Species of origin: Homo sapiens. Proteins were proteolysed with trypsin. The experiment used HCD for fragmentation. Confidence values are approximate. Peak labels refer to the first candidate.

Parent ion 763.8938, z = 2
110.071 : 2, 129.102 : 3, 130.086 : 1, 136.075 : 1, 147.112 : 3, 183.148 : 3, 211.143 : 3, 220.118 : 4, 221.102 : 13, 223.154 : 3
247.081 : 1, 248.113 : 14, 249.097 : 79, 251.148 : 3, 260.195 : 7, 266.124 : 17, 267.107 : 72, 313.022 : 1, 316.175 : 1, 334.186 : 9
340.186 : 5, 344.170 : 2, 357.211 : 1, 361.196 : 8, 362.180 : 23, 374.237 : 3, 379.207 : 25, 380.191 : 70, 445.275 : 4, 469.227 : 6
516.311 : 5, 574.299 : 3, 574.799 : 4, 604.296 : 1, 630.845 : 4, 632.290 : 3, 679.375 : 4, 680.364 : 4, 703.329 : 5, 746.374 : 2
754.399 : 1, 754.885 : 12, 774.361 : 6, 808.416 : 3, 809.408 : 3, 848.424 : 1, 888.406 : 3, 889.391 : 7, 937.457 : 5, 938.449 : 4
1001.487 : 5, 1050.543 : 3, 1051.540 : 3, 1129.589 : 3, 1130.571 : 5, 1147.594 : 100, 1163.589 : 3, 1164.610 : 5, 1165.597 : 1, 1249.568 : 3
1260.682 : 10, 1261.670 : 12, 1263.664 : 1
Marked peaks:
147.112: y(1) +K
260.195: y(2) +L
374.237: y(3) +N
445.275: y(4) +A
516.311: y(5) +A
679.375: y(6) +Y
340.186: y(6)²⁺
808.416: y(7) +E
937.457: y(8) +E
1050.543: y(9) +L
1147.594: y(10) +P
574.299: y(10)²⁺
1260.682: y(11) +I
630.845: y(11)²⁺
267.107: b(2) +Q[Deamidated]H
380.191: b(3) +I
129.102: y(1)-H2O
130.086: y(1)-NH3
357.211: y(3)-NH3
1129.589: y(10)-H2O
1130.571: y(10)-NH3
249.097: b(2)-H2O
362.180: b(3)-H2O
1249.568: b(11)-H2O
754.885: precursor-H2O²⁺
183.148: internal IP-CO
211.143: internal IP
223.154: internal HI-CO
251.148: internal HI
469.227: internal PLEE
632.290: internal PLEEY
703.329: internal PLEEYA
110.071: H immonium
136.075: Y immonium
574.799: y(10)²⁺ 13C
1051.540: y(9) 13C
Top hit: Q[Deamidated]HIPLEEYAANLK [very likely]
PTMs: deamidation on Q1; Chemical formula: C69H107N17O22; Monoisotopic mass: 1525.7777 Da; Explained intensity: 75%; Protein's organism: Homo sapiens